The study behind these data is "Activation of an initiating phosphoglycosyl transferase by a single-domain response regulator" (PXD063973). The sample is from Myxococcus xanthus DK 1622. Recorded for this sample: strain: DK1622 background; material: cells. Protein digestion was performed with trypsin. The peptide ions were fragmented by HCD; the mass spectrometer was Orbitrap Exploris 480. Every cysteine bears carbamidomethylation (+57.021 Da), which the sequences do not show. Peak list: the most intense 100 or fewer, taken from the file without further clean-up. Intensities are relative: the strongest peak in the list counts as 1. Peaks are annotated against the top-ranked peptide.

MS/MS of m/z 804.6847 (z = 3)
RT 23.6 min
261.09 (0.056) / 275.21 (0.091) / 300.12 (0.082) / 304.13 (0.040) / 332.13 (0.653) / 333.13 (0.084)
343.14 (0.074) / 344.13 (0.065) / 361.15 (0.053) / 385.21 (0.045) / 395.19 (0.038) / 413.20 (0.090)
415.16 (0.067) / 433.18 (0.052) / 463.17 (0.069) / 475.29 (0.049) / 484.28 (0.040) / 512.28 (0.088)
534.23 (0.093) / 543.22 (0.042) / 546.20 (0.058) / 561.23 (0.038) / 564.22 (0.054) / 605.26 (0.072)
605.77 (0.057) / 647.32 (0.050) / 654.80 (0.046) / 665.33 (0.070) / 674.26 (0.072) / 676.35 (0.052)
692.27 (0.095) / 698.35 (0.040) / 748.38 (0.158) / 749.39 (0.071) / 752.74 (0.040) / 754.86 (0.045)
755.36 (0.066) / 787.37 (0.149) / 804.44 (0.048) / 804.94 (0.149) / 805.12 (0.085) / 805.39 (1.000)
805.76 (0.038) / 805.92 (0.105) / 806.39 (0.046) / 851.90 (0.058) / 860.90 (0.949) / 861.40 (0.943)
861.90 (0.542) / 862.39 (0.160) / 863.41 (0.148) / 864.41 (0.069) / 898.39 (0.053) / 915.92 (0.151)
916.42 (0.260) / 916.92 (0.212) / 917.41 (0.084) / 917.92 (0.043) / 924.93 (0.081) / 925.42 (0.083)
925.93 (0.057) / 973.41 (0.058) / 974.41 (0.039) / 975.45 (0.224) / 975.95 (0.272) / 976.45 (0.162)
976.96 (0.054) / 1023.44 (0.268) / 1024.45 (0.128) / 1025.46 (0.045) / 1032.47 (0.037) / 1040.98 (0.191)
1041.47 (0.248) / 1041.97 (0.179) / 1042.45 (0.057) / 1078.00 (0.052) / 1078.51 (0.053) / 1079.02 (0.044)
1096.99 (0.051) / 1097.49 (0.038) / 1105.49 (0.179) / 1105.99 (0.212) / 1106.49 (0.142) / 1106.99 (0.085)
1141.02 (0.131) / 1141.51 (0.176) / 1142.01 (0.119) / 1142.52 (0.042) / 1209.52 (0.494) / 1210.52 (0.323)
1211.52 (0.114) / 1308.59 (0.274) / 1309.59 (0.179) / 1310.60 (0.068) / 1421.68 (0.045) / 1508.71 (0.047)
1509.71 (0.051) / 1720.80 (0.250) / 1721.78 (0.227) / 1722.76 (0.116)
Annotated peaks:
275.21,y2 +KK
475.29,y4 +AE
748.38,y7 +GSE
863.41,y8 +D
1023.44,y9 +C
1209.52,y10 +W
605.26,y10(2+)
1308.59,y11 +V
654.80,y11(2+)
1421.68,y12 +I
1508.71,y13 +S
754.86,y13(2+)
1720.80,y15 +PD
860.90,y15(2+)
924.93,y16(2+) +Q
975.45,y17(2+) +T
1040.98,y18(2+) +M
1105.49,y19(2+) +E
1141.02,y20(2+) +A
332.13,b3 +MAE
463.17,b4 +M
564.22,b5 +T
692.27,b6 +Q
851.90,y15-H2O(2+)
915.92,y16-H2O(2+)
916.42,y16-NH3(2+)
1032.47,y18-NH3(2+)
546.20,b5-H2O
674.26,b6-H2O
304.13,a3
261.09,int EM
300.12,int PDS
343.14,int MTQ-H2O
361.15,int MTQ
413.20,int PDSI
433.18,int AEMT
698.35,int PDSIVW
333.13,b3 M+1
605.77,y10(2+) M+1
749.39,y7 M+1
755.36,y13(2+) M+1
861.40,y15(2+) M+1
861.90,y15(2+) M+2
862.39,y15(2+) M+3
864.41,y8 M+1
916.92,y16-NH3(2+) M+1
917.41,y16-NH3(2+) M+2
917.92,y16-NH3(2+) M+3
925.42,y16(2+) M+1
925.93,y16(2+) M+2
975.95,y17(2+) M+1
976.45,y17(2+) M+2
976.96,y17(2+) M+3
1024.45,y9 M+1
1025.46,y9 M+2
1105.99,y19(2+) M+1
1106.49,y19(2+) M+2
1106.99,y19(2+) M+3
1141.51,y20(2+) M+1
1142.01,y20(2+) M+2
1142.52,y20(2+) M+3
1210.52,y10 M+1
1211.52,y10 M+2
1309.59,y11 M+1
1310.60,y11 M+2
1509.71,y13 M+1
Sequences that fit: {"MAEMTQPDSIVWCDGSEAEKK": "secure"}
Molecular formula: C100H158N26O37S3
Theoretical neutral mass: 2411.0443 Da
Share of listed intensity explained: 74%
Bond coverage: 15 of 20
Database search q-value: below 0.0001
Observed mass: 2411.032 Da
Order taken from the database: P7-D8, G15-E17, A18-E19